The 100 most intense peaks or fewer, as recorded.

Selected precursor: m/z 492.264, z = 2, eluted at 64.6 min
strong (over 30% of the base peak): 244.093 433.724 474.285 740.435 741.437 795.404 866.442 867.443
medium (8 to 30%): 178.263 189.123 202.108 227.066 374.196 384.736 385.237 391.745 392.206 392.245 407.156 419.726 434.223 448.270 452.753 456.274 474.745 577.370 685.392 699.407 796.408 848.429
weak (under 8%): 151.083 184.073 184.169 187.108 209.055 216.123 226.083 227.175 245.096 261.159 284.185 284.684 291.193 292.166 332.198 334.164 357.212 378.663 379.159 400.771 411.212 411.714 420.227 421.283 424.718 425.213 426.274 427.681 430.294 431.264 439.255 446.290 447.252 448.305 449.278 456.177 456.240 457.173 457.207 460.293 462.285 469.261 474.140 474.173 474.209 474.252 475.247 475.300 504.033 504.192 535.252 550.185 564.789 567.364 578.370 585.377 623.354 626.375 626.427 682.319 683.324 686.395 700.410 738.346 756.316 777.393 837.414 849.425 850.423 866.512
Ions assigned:
y2+	189.123
y5+	577.370
y6+	740.435
b2+	244.093
b3+	407.156
b4+	535.252
b5+	682.319
b6+	795.404
b7+	866.442
b7++	433.724
y4-H2O+	431.264
b2-H2O+	226.083
b2-NH3+	227.066
b6-H2O+	777.393
b7-H2O+	848.429
b7-H2O++	424.718
b7-NH3++	425.213
a3+	379.159
int FL	261.159
int YK	292.166
int FLA	332.198
int QYK	420.227
int KFLA	460.293
b2+ iso1	245.096
b7++ iso1	434.223
y5+ iso1	578.370
b5+ iso1	683.324
y6+ iso1	741.437
b6+ iso1	796.408
b7-H2O+ iso1	849.425
b7-H2O+ iso2	850.423
b7+ iso1	867.443
Best candidate: DQYKFLAV
Probability correct: 99%
Modified residues: none | Calculated mass: 982.5124 Da | Bond coverage: 6 of 7 | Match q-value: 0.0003 | From protein: NADH dehydrogenase [ubiquinone] 1 alpha subcomplex subunit 4-like 2 (NDUFA4L2, Q9NRX3) | Position in protein: 66-73 | Taxon: Homo sapiens | Measured neutral mass: 982.513 Da | Stretches of unproven order: D1-Q2

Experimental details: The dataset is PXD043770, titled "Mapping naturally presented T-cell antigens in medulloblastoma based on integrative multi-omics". This sample is of Homo sapiens origin. Recorded for this sample: material: brain tumor tissue; clinical group: medulloblastoma; extract: HLA class I immunoprecipitation (W6/32). Digestion: none; peptides measured without protease treatment. For these measurements the instrument was Orbitrap Fusion Lumos and fragmentation was done by CID.